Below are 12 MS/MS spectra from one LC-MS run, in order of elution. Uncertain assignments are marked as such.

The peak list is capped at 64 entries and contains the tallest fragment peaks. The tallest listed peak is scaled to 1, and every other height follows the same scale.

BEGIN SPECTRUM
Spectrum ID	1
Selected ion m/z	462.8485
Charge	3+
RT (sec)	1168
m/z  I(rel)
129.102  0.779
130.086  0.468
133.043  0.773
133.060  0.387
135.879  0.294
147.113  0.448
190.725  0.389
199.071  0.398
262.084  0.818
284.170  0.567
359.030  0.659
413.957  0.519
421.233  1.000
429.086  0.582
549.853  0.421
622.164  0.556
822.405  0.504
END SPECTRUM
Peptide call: C(+57.02)EDC(+57.02)GMNVHHK
P(correct): 99%
Matched peaks:
129.102: y1-H2O+
130.086: y1-NH3+
133.043: a1+
147.113: y1+
262.084: a2+
284.170: y2+
421.233: y3+
622.164: b5+
822.405: y7+

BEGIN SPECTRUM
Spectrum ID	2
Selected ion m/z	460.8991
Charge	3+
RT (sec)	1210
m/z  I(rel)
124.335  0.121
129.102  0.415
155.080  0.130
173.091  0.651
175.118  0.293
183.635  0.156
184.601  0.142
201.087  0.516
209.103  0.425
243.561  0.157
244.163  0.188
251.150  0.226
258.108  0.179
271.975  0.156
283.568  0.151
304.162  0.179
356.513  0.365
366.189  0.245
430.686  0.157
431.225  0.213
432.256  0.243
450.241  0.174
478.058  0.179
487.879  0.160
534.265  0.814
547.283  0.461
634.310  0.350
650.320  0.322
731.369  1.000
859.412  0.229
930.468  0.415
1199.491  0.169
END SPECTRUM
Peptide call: AEIHAQPSDKER
P(correct): 99%
Matched peaks:
173.091: a2+
175.118: y1+
201.087: b2+
209.103: int(HA)
251.150: int(IH)
304.162: y2+
356.513: y9+++
366.189: y6++
432.256: y3+
534.265: y9++
547.283: y4+
634.310: y5+
650.320: b6+
731.369: y6+
859.412: y7+
930.468: y8+

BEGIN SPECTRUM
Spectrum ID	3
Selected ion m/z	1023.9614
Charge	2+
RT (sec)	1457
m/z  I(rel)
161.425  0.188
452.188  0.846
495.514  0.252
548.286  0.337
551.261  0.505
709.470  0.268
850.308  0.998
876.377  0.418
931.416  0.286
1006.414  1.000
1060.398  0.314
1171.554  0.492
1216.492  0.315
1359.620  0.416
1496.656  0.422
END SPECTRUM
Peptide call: GQHEVHGMPSANTH(+15.99)NTWK
P(correct): 45%
Alternatives: GQHEVHGM(+15.99)PSANTHNTWK (20%); GQHEVHGMP(+15.99)SANTHNTWK (15%); GQHEVHGMPSANTHNTW(+15.99)K (10%)
Matched peaks for the leading candidate:
452.188: b4+
548.286: y4+
551.261: b5+
876.377: b8+
931.416: y16++
1171.554: y10+
1359.620: y12+
1496.656: y13+

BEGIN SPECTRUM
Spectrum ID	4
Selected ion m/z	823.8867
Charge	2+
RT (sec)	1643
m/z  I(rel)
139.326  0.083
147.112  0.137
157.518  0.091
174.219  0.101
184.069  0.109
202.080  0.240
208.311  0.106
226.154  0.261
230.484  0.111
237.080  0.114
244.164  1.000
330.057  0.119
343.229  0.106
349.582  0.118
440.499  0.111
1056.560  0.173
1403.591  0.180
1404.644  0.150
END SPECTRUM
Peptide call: NSEMENENDKIVPK
P(correct): 90%
Matched peaks:
147.112: y1+
184.069: b2-H2O+
202.080: b2+
226.154: y2-H2O+
244.164: y2+
343.229: y3+
1056.560: y9+
1403.591: b12+

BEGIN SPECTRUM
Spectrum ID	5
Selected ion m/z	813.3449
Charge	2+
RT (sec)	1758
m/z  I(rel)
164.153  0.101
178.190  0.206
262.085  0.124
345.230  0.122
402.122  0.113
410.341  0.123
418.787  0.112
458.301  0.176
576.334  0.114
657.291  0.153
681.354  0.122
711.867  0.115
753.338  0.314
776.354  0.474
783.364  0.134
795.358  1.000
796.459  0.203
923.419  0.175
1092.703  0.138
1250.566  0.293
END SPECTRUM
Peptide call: TC(+57.02)NPETFPSSNESR
P(correct): 90%
Matched peaks:
262.085: b2+
776.354: y7+
923.419: y8+
1250.566: y11+

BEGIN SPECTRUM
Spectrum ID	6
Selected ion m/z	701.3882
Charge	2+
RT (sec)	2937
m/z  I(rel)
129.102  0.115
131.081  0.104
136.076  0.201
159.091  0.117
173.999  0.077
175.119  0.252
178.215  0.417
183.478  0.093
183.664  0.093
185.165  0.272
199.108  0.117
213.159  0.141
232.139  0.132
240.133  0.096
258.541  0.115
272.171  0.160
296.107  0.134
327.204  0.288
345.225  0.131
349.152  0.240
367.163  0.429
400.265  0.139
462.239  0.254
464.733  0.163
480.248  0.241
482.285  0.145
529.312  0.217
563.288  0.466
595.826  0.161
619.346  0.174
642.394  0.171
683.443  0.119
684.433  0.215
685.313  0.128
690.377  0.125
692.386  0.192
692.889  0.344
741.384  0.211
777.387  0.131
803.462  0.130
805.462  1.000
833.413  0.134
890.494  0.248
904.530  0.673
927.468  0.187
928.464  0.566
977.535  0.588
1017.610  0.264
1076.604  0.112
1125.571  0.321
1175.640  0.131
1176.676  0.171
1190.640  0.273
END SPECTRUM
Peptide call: EPGTLVYIEKPR
P(correct): 99%
Matched peaks:
136.076: imm Y
175.119: y1+
199.108: a2+
272.171: y2+
367.163: b4-H2O+
400.265: y3+
480.248: b5-H2O+
529.312: y4+
642.394: y5+
692.386: parent-H2O++
692.889: parent-NH3++
805.462: y6+
904.530: y7+
1017.610: y8+
Probably co-isolated: IVNVSSLAHHLGR/2 at m/z 701.90, with b2+ 213.159, y2+ 232.139, b3+ 327.204, y3+ 345.225, y4+ 482.285, y5+ 619.346, y6+ 690.377, y7+ 803.462, y8+ 890.494, y9+ 977.535, y10+ 1076.604, y11+ 1190.640

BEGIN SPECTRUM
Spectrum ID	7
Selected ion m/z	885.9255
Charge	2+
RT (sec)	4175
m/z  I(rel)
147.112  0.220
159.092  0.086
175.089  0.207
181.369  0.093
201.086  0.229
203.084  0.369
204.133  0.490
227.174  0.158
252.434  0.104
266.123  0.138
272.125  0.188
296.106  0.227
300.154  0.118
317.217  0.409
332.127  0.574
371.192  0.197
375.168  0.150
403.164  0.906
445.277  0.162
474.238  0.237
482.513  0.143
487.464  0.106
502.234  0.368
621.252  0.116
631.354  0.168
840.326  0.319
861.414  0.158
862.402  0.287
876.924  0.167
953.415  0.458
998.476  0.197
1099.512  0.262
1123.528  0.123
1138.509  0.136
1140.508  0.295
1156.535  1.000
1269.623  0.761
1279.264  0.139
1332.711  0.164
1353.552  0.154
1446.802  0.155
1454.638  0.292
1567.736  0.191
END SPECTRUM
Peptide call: MAEAVLGTHDDWQIGK
P(correct): 99%
Matched peaks:
147.112: y1+
159.092: imm W
175.089: a2+
201.086: int(AE)
203.084: b2+
204.133: y2+
272.125: int(AEA)
300.154: int(EAV)
317.217: y3+
332.127: b3+
371.192: int(AEAV)
375.168: a4+
403.164: b4+
445.277: y4+
474.238: a5+
502.234: b5+
631.354: y5+
861.414: y7+
876.924: parent-H2O++
998.476: y8+
1099.512: y9+
1140.508: b11+
1156.535: y10+
1269.623: y11+
1454.638: b13+
1567.736: b14+

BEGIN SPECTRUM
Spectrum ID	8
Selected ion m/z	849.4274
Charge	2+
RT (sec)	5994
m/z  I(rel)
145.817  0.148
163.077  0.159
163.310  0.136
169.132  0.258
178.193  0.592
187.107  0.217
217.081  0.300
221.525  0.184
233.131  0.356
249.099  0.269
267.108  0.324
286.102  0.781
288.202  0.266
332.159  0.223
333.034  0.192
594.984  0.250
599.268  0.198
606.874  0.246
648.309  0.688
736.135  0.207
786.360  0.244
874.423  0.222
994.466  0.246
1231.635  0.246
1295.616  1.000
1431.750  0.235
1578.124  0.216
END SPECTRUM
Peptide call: EHSILMIDEINDIR
P(correct): 90%
Matched peaks:
249.099: b2-H2O+
267.108: b2+
288.202: y2+
648.309: b11++
874.423: y7+
1231.635: y10+
1295.616: b11+
1431.750: y12+

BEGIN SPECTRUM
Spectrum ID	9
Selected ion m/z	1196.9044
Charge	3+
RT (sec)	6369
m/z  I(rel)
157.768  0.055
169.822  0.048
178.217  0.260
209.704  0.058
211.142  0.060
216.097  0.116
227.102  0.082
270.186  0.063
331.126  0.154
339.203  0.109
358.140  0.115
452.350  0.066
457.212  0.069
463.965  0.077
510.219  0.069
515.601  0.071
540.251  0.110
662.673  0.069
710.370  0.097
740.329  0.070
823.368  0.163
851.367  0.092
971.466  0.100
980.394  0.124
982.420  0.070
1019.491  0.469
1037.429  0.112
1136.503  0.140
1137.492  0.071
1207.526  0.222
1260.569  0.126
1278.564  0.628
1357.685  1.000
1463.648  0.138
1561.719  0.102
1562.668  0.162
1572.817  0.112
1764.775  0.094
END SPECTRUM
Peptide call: HQQEQEAEGVAAPADPEMVTLPLQPSSTMGQVGR
P(correct): 90%
Matched peaks:
211.142: int(LP)
227.102: int(PE)
339.203: int(PLQ)
358.140: int(PEM)
457.212: int(PEMV)
510.219: b9-H2O++
823.368: a7+
851.367: b7+
980.394: b8+
1019.491: y10+
1037.429: b9+
1136.503: b10+
1207.526: b11+
1260.569: b12-H2O+
1278.564: b12+
1357.685: y13+
1561.719: b15+

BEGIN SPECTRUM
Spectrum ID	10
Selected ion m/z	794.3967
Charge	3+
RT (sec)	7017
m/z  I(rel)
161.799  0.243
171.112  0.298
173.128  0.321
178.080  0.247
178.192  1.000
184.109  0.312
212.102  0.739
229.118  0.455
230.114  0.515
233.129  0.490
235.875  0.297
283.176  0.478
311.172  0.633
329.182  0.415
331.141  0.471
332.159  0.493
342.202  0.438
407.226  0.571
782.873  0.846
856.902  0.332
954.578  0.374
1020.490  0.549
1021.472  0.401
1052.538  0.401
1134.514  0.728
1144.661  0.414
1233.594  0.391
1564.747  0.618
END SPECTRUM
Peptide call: GATVVELFPYAVNPDHYTPYK
P(correct): 90%
Matched peaks:
171.112: int(AV)
212.102: b3-H2O+
229.118: int(VE)
230.114: b3+
311.172: b4-H2O+
329.182: b4+
332.159: int(PYA)
342.202: int(VEL)
407.226: y3+
782.873: y13++
1020.490: y8+
1134.514: y9+
1233.594: y10+
1564.747: y13+

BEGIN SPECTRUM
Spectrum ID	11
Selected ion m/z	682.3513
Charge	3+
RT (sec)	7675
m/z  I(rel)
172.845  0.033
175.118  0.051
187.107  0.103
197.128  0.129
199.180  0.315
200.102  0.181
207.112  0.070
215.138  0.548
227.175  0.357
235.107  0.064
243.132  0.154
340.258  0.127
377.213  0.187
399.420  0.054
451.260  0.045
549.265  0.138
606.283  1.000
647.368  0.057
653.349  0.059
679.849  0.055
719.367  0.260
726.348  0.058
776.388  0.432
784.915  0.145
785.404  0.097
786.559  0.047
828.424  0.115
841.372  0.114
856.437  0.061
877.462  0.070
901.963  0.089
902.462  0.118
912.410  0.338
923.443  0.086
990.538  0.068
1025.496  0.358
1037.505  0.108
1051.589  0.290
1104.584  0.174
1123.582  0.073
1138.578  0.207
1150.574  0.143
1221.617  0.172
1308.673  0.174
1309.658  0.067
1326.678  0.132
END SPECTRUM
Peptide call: ELFSPLHALNFGIGGDTTR
P(correct): 99%
Matched peaks:
175.118: y1+
207.112: int(FS-CO)
215.138: a2+
235.107: int(FS)
243.132: b2+
377.213: y3+
549.265: y5+
606.283: y6+
679.849: y13++
719.367: y7+
776.388: y8+
784.915: y15++
828.424: y16++
877.462: b8-H2O+
901.963: y17++
902.462: y17++ 13C
923.443: y9+
990.538: b9-H2O+
1037.505: y10+
1104.584: b10-H2O+
1150.574: y11+
1221.617: y12+
1308.673: b12-H2O+
1309.658: b12-NH3+
1326.678: b12+

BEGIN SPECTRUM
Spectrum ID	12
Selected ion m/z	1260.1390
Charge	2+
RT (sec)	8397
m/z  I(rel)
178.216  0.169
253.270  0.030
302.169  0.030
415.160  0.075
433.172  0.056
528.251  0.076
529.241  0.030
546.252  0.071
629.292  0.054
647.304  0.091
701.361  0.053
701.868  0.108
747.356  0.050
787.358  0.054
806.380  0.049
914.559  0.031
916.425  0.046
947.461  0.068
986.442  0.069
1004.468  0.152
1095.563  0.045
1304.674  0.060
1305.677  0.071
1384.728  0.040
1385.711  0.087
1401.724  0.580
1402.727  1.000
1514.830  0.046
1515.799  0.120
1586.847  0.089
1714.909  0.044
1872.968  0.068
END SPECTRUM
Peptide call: GDEKIKGFIWDLITPTEDGQTR
P(correct): 60%
Matched peaks:
701.868: b12++
806.380: y7+
916.425: y16-NH3++
986.442: y9-H2O+
1004.468: y9+
1384.728: b12-H2O+
1385.711: b12-NH3+
1402.727: b12+
1515.799: b13+

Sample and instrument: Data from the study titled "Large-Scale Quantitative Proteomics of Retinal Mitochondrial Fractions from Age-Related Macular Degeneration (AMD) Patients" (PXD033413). Species sampled: Homo sapiens. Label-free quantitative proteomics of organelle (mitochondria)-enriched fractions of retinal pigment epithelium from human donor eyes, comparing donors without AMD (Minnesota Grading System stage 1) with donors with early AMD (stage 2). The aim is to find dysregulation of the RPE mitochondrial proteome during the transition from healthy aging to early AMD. Conditions of this sample: material: retinal pigment epithelium, organelle-enriched fraction; clinical group: no AMD (Minnesota Grading System stage 1). Proteins were proteolysed with trypsin. Data were collected on Orbitrap Fusion Lumos.